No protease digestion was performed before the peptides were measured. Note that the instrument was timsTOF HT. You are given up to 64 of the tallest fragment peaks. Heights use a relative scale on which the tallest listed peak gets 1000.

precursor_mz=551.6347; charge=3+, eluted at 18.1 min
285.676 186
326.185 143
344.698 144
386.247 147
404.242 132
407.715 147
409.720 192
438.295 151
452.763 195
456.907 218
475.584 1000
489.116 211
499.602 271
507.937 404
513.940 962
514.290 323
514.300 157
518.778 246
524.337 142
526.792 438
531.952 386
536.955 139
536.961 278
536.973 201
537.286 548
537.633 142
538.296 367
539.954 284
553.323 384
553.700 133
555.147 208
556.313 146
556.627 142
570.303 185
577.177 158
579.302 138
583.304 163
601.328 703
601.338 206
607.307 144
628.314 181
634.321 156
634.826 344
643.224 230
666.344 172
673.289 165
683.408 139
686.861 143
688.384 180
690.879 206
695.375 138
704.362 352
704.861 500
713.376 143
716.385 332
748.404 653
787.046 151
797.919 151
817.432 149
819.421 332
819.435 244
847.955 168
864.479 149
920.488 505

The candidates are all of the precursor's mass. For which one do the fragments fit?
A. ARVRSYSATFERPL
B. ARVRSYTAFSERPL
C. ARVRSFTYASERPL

It is B, ARVRSYTAFSERPL. b and y ions with a match: 6 for A, 10 for B and 7 for C.

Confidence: confident
Annotation: 285.676: b5^2, 514.300: y4, 526.792: b9^2, 553.323: b5-17, 570.303: b10^2, 601.328: y5, 634.826: b11^2, 704.362: b12-17^2, 704.861: y12-17^2, 713.376: y12^2, 716.385: b6-17, 748.404: y6, 817.432: b7-17, 819.435: y7, 920.488: y8